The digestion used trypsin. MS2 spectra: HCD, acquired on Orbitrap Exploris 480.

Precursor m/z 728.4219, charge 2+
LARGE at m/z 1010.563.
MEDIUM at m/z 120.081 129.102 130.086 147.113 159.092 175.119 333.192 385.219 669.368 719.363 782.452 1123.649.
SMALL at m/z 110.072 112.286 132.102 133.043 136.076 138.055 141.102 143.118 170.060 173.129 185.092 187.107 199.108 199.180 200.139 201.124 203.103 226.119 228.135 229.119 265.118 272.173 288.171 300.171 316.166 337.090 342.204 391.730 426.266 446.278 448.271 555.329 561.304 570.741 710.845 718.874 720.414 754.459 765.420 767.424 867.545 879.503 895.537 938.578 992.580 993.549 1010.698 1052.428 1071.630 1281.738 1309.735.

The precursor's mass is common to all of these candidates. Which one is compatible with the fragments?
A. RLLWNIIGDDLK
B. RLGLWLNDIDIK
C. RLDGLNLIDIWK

Option C: RLDGLNLIDIWK. Count of matched b and y ions: 2 for A, 2 for B and 15 for C.

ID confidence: confident
Peak assignments:
y1-18 129.102
y1-17 130.086
y1 147.113
imm W 159.092
int. LN-28 200.139
int. LD-28 201.124
int. LN 228.135
int. LD 229.119
int. IW-28 272.173
int. IW 300.171
y2-17 316.166
y2 333.192
int. LID 342.204
b3 385.219
b7^2 391.730
y3 446.278
b8^2 448.271
b5 555.329
y4 561.304
b6 669.368
a7 754.459
b7-17 765.420
b7 782.452
a8 867.545
b8 895.537
b9 1010.563
y9 1071.630
b10 1123.649
a11 1281.738
b11 1309.735